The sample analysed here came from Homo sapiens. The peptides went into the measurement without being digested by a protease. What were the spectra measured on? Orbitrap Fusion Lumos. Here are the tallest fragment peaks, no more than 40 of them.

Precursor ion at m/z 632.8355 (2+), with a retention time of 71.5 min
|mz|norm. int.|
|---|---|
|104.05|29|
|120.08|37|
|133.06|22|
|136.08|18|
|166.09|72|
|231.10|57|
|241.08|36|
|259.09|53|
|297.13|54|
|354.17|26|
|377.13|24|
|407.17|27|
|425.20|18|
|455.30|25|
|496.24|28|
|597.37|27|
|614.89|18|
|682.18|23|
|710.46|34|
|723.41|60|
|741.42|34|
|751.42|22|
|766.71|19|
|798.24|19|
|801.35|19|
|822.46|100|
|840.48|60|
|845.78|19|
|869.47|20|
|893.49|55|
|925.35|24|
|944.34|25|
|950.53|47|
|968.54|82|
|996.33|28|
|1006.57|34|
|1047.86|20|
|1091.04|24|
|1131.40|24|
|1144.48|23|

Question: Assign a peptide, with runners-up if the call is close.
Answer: EELAAKVVQMF
Confidence: very high, 99%

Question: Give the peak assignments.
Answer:
- M immonium, 104.05
- F immonium, 120.08
- y1, 166.09
- a2, 231.10
- b2-H2O, 241.08
- b2, 259.09
- y2, 297.13
- b3-H2O, 354.17
- y3-H2O, 407.17
- b4-H2O, 425.20
- internal-KVVQ, 455.30
- b5-H2O, 496.24
- b7-H2O, 723.41
- b7, 741.42
- y6, 751.42
- y7, 822.46
- b8, 840.48
- y8, 893.49
- b9-H2O, 950.53
- b9, 968.54
- y9, 1006.57

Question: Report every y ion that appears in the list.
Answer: y1, y2, y6, y7, y8 and y9.

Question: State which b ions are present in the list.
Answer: b2, b7, b8 and b9.

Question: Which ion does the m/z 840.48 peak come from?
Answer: The peak at m/z 840.48 is b8: the first 8 residues (EELAAKVV), charge 1+.